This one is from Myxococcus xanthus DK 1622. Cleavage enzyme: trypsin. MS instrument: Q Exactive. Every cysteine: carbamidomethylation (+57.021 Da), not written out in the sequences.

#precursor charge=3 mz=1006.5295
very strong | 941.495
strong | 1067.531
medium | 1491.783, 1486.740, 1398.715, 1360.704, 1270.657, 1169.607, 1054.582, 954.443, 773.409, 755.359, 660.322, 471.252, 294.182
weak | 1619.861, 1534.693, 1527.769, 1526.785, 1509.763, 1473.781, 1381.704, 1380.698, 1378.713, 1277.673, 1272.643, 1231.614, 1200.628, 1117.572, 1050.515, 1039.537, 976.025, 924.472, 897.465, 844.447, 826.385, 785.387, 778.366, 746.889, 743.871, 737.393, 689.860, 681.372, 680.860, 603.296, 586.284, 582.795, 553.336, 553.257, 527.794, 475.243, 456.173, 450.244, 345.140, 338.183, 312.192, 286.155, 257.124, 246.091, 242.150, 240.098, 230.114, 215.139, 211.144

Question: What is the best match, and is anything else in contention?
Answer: MNTSALHAQLPLTLQQTDLPALGQHYR (firm, 99%)

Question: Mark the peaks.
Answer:
- int(LP), 211.144
- int(LT), 215.139
- int(QT), 230.114
- int(QL), 242.150
- b2, 246.091
- int(QQ), 257.124
- int(PLT-18), 294.182
- int(PLT), 312.192
- y2, 338.183
- int(QTD), 345.140
- int(LHAQ), 450.244
- y8^2, 471.252
- y3, 475.243
- y9^2, 527.794
- int(PLTLQ), 553.336
- b11^2, 582.795
- y4, 603.296
- y5, 660.322
- b13-18^2, 680.860
- b13^2, 689.860
- b14-18^2, 737.393
- b7, 755.359
- y6, 773.409
- b8, 826.385
- y7, 844.447
- y8-17, 924.472
- y8, 941.495
- b9, 954.443
- y17^2, 976.025
- a10, 1039.537
- b10-17, 1050.515
- y9, 1054.582
- b10, 1067.531
- y10, 1169.607
- y11, 1270.657
- b12, 1277.673
- b13-18, 1360.704
- b13, 1378.713
- y12-18, 1380.698
- y12-18 isotope, 1381.704
- y12, 1398.715
- b14-18, 1473.781
- y13, 1526.785
- b15, 1619.861

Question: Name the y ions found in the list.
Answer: y2, y3, y4, y5, y6, y7, y8, y9, y10, y11, y12, y13 and y17.

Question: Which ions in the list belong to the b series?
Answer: b2, b7, b8, b9, b10, b11, b12, b13 and b15.

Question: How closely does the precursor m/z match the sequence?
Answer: The theoretical m/z is 1006.5257, which gives an error of +3.8 ppm.